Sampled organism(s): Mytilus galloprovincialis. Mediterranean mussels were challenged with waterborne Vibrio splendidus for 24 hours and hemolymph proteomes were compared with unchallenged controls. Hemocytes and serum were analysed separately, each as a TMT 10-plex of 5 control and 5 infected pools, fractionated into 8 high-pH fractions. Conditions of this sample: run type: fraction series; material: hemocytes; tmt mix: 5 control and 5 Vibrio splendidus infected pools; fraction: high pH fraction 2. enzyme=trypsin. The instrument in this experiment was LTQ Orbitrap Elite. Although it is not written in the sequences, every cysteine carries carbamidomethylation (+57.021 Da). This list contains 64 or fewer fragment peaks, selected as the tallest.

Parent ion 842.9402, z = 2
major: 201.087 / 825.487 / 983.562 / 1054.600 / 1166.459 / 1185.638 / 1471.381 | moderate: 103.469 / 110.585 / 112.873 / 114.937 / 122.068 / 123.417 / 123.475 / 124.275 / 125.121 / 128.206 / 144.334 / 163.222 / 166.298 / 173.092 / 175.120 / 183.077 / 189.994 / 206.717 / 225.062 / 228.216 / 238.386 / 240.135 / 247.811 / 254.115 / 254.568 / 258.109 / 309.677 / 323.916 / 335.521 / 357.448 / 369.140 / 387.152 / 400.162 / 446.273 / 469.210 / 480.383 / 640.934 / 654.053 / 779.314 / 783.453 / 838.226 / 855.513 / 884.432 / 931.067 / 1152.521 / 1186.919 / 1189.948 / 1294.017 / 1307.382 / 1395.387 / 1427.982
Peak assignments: 175.12 -> y(1); 855.51 -> y(8); 983.56 -> y(9); 1054.60 -> y(10); 1185.64 -> y(11); 201.09 -> b(2); 387.15 -> b(4); 183.08 -> b(2)-H2O; 254.12 -> b(3)-H2O; 369.14 -> b(4)-H2O; 173.09 -> a(2); 240.14 -> internal PAA; 258.11 -> internal AAD
Best candidate: EAADIMAQSPAAIQLR (0.90)
Modifications: none
Chemical formula: C71H121N21O24S
Calculated monoisotopic mass: 1683.8614 Da
Error: +2.6 ppm
Share of listed intensity explained: 29%
Bond coverage: 7 of 15
Observed mass: 1683.866 Da
Residues the ladder does not order: E1-A2, A3-D4, S9-L15